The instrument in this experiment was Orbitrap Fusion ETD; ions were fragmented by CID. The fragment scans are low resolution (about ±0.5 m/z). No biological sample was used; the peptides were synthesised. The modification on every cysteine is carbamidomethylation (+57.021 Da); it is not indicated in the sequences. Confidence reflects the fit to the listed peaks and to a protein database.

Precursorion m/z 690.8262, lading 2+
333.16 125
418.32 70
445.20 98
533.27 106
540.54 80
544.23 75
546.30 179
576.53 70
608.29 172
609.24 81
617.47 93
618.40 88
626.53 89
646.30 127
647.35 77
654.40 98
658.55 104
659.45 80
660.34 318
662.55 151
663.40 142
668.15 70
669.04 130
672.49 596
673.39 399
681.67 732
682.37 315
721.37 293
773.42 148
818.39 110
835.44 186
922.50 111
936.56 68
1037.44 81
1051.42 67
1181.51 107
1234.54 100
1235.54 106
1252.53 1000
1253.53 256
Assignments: nothing assigned
Top candidate: unidentified
Measured neutral mass: 1379.638 Da